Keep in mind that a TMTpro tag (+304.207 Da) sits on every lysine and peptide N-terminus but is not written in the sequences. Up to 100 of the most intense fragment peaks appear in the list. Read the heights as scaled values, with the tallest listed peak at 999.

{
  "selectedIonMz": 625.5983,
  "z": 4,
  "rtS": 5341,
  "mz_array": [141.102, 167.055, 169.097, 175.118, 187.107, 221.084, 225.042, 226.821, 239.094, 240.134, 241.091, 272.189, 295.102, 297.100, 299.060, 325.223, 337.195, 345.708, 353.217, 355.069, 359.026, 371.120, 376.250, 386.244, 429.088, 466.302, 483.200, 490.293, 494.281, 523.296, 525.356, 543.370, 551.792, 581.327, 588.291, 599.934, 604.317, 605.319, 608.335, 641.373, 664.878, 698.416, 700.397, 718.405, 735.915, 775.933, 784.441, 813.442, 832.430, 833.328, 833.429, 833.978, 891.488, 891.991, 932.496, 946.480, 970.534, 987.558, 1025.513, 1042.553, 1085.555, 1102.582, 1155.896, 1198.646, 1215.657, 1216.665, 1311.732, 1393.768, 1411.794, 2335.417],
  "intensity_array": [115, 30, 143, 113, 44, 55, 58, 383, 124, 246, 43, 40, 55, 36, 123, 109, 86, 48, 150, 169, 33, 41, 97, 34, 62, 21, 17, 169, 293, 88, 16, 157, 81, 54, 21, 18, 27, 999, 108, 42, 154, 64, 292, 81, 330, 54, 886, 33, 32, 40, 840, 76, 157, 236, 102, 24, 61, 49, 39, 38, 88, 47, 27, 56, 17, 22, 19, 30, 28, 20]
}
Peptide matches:
* ANDIDVPAALIDSEIDVLRR (99%)
Mods: only the fixed ones; Formula: C102[13C]7H184N28[15N]2O36; Measured neutral mass: 2498.364 Da; Stretches of unproven order: S13-E14, I15-D16, V17-R19
Peak annotations:
* 605.32 = b3
* 784.44 = y14^2
* 833.43 = b5
* 735.92 = y13^2
* 494.28 = y8^2
* 700.40 = y12^2
* 240.13 = int(PAA)
* 891.99 = y16^2+i
* 490.29 = b2
* 543.37 = y4
* 891.49 = y16^2
* 664.88 = y11^2
* 353.22 = int(PAAL)
* 169.10 = int(PA)
* 141.10 = int(PA-28)
* 175.12 = y1
* 608.34 = y10^2
* 932.50 = b6
* 376.25 = b1
* 1085.56 = y9-17
* 523.30 = y14^3
* 551.79 = y9^2
* 718.41 = b4
* 833.98 = y15^2
* 970.53 = y8-17
* 1198.65 = y10-17
* 775.93 = y14-17^2
* 581.33 = int(PAALID)
* 987.56 = y8
* 1102.58 = y9
* 641.37 = y5-17
* 272.19 = y4^2
* 386.24 = y6^2
* 1216.67 = y10+i
* 466.30 = int(PAALI)
* 588.29 = b3-17
* 1311.73 = y11-17
* 1215.66 = y10

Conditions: Peptides were generated by digestion with trypsin. MS used: Orbitrap Fusion Lumos.